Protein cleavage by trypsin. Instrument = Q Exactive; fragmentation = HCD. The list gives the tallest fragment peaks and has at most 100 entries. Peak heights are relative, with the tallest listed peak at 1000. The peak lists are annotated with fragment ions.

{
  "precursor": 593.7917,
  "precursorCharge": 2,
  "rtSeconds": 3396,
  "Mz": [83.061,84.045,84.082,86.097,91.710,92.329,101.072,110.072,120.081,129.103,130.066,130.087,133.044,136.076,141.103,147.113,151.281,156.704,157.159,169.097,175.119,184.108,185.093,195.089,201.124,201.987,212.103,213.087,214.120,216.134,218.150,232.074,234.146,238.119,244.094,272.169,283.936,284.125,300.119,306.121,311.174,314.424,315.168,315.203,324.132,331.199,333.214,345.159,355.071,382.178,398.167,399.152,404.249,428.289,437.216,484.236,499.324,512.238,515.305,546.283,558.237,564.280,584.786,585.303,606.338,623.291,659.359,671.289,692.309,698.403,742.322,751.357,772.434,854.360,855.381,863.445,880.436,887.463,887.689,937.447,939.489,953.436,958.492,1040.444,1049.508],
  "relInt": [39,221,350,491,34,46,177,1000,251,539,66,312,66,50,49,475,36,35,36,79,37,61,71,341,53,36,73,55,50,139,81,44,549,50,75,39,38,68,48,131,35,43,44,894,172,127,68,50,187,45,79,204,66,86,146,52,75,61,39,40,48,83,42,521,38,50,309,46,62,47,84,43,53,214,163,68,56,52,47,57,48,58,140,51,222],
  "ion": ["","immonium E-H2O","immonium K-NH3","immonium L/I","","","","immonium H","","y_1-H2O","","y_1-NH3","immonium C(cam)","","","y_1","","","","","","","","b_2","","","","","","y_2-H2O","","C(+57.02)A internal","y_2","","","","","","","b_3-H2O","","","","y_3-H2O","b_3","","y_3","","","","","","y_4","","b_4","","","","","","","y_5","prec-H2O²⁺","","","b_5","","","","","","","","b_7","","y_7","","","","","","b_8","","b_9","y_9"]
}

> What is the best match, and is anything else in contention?
- HGELWC(+57.02)AVSK, probability 99%
Probable second peptide in the scan: QTADIC(+57.02)ALPAK, charge 2, m/z 594.31; its peaks: y_2 = 218.150, y_4 = 428.289, y_5 = 499.324, y_6 = 659.359, y_8 = 887.463